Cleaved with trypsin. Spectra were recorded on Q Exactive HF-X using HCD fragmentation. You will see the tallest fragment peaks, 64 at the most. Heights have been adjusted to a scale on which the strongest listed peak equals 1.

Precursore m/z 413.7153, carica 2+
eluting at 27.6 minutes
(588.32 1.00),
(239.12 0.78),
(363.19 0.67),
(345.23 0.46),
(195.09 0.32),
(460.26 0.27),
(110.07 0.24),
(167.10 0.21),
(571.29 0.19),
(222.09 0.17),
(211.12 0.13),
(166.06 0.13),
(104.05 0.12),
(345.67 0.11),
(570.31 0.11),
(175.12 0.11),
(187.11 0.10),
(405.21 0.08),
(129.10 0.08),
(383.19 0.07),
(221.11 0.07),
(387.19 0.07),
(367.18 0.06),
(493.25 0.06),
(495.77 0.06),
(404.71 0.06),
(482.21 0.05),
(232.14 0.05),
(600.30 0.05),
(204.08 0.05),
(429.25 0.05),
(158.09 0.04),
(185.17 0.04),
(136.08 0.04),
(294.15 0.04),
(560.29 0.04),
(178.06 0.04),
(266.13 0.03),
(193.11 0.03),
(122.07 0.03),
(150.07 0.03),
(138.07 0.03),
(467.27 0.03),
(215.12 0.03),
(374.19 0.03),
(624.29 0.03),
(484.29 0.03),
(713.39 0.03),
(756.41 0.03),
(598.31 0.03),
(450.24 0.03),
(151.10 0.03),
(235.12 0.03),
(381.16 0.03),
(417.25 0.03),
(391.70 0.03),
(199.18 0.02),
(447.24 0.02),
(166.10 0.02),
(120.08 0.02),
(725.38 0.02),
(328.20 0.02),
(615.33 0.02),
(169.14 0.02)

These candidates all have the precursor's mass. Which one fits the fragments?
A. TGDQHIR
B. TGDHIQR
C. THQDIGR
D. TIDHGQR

C fits best.

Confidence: 0.99
Assignments: 110.07 (imm(H)) | 158.09 (y1-NH3) | 175.12 (y1) | 211.12 (a2) | 215.12 (y2-NH3) | 221.11 (b2-H2O) | 232.14 (y2) | 239.12 (b2) | 266.13 (int(HQ)) | 328.20 (y3-NH3) | 345.23 (y3) | 363.19 (y6++) | 367.18 (b3) | 381.16 (int(HQD)) | 404.71 (prec-H2O++) | 405.21 (prec-NH3++) | 460.26 (y4) | 482.21 (b4) | 570.31 (y5-H2O) | 571.29 (y5-NH3) | 588.32 (y5) | 725.38 (y6)